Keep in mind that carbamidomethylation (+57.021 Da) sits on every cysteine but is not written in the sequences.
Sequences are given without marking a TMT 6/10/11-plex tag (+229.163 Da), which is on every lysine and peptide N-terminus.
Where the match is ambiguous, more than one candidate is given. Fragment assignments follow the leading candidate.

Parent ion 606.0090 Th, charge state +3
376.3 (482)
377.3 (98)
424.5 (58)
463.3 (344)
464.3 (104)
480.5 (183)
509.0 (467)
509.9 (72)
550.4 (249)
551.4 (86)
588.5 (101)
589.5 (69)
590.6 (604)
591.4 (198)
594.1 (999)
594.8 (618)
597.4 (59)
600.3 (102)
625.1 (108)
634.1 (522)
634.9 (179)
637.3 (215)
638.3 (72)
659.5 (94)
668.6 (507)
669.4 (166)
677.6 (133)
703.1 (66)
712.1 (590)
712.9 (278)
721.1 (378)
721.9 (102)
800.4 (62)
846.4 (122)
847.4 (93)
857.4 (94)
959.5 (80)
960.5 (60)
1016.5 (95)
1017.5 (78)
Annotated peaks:
y1 376.3
y2 463.3
y3 550.4
y4 637.3
y5 800.4
y6 857.4
b6 846.4
b7 959.5
b7²⁺ 480.5
b8 1016.5
b8²⁺ 509.0
b9²⁺ 590.6
b10²⁺ 634.1
b11²⁺ 677.6
b12²⁺ 721.1
b10-H2O²⁺ 625.1
b11-H2O²⁺ 668.6
precursor-H2O³⁺ 600.3
y2+i 464.3
y3+i 551.4
y4+i 638.3
b7+i 960.5
b8+i 1017.5
Sequence: FLPGMAIGYSSSK
Match confidence: secure
Modified residues: only the fixed ones | Elemental formula: C78[13C]8H136N16[15N]2O22S | Calculated mass: 1815.0006 Da | Precursor error: +2.5 ppm | Backbone bonds with an ion: 7 of 12 | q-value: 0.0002 | Protein: Spermidine synthase (SRM, P19623) | Organism: Homo sapiens | Observed mass: 1815.005 Da | Order taken from the database: F1-A6

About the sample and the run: Species of origin: Homo sapiens. Recorded for this sample: strain: OCI-AML3; material: cells. Peptides were produced with trypsin as the protease. Fragmented using CID. Low-resolution MS/MS; allow 0.5 m/z on fragment masses.